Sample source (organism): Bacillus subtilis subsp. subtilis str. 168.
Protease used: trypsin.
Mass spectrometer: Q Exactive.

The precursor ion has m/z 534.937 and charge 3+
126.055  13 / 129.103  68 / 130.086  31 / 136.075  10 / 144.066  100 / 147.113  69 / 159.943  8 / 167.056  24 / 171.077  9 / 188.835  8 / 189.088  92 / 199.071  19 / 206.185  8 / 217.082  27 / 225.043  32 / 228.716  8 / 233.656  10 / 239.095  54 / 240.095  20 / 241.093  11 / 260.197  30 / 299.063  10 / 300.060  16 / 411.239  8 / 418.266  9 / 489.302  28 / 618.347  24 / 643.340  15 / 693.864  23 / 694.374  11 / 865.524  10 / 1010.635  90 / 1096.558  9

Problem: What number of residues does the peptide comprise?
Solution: Residue count: 15.

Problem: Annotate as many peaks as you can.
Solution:
  147.113 y(1)
  260.197 y(2)
  418.266 y(4)
  489.302 y(5)
  618.347 y(6)
  643.340 y(12)(2+)
  693.864 y(13)(2+)
  217.082 b(2)
  129.103 y(1)-H2O
  130.086 y(1)-NH3
  199.071 b(2)-H2O
  189.088 a(2)

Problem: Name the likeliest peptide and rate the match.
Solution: DTTERPEGVEAGTLK
ID confidence: high

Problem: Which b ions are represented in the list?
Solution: b2.

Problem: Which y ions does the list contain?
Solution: y1, y2, y4, y5, y6, y12 and y13.